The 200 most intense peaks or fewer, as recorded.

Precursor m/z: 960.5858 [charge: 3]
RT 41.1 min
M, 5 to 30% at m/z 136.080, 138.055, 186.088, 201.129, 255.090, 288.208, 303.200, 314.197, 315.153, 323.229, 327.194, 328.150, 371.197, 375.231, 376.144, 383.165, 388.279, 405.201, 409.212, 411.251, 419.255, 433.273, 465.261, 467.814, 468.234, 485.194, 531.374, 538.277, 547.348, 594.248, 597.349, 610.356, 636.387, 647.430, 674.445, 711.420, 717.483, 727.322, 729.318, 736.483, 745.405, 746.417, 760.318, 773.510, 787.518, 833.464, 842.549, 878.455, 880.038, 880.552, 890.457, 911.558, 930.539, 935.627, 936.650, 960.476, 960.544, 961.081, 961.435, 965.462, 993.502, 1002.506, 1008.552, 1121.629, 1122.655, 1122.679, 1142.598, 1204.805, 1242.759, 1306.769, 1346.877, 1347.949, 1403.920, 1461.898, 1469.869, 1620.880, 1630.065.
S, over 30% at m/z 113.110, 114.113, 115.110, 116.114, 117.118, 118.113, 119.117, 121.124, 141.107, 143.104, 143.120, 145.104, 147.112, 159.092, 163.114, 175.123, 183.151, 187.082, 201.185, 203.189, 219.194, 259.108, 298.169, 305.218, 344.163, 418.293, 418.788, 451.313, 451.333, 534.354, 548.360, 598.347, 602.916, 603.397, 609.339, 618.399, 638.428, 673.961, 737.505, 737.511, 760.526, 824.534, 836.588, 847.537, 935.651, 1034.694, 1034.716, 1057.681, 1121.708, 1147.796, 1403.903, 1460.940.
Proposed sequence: [iTRAQ8plex]-K[iTRAQ8plex]VVVLGAAGGIGQPLSLLM[Oxidation]K[iTRAQ8plex] (99%)
Modified residues: an iTRAQ 8-plex tag on the N-terminus, an iTRAQ 8-plex tag on K1, oxidation on M19 and an iTRAQ 8-plex tag on K20
Elemental formula: C110[13C]21H231N32[15N]3O33S
Calculated monoisotopic mass: 2878.7810 Da
Precursor error: -15.8 ppm
Matched intensity: 38%
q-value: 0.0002
Residues whose order the peaks leave open: G12-Q13, P14-L15
Peak identities:
ion	m/z
b10+	1460.940
reporter	117.118
b5+	1147.796
y1+	451.313
b4+	1034.716
reporter	118.113
b7++	638.428
reporter	113.110
b3+	935.651
reporter	115.110
reporter	116.114
y2-CH4SO+	534.354
reporter	114.113
b6++	602.916
reporter	119.117
b9+	1403.903
y2+	598.347
b2++	418.788
b8++	673.961
b2+	836.588
y4+	824.534
b1+	737.511
y7+	1121.708
y4-CH4SO+	760.526
internal AGG	186.088
b11++	787.518
b8+	1346.877
b6+	1204.805
y9+	1306.769
y5+	911.558
b3+ iso1	936.650
b13++	880.038

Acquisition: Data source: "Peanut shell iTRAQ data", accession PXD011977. The specimen is from Arachis hypogaea. Experimental condition: run type: fraction series; material: shell; extract: high-pH reversed-phase peptide fraction; itraq channels: mixed treatment conditions. Enzymatic digestion was performed using trypsin. For these measurements the instrument was TripleTOF 5600.